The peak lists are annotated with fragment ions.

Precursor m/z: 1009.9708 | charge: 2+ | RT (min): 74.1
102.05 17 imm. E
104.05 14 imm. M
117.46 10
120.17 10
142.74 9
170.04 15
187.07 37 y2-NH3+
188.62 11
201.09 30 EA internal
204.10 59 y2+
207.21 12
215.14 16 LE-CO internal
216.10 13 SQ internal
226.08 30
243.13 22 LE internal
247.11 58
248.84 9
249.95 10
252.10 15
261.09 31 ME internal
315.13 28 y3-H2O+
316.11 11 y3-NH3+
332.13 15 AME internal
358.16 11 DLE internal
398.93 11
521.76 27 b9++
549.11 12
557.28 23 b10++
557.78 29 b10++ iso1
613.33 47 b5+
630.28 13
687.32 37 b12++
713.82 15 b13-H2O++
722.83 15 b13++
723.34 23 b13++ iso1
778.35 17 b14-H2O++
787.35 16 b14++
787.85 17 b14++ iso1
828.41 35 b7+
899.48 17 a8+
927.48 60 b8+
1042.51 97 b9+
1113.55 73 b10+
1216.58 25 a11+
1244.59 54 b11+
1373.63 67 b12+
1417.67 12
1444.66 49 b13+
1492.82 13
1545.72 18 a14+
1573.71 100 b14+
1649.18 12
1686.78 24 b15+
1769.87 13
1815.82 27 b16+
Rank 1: VRDLESQVDAMEAELENA
Conf.: 99%
Close rivals: none in contention
PTMs: none
Calculated monoisotopic mass: 2017.9262 Da
Matched intensity: 82%
Bond coverage: 11 of 17
Protein: Tropomyosin-like (LOC116303629, A0A6P8IPS3)
Residues: 204-221
Observed mass: 2017.927 Da
Cleavage: one end was not made by the enzyme
Stretches of unproven order: V1-E5, S6-Q7, N17-A18

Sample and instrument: The sample originates from Actinia fragacea. Recorded for this sample: extract: SDT buffer protein extract, trypsin digest. The digesting enzyme was trypsin. For these measurements the instrument was Q Exactive HF.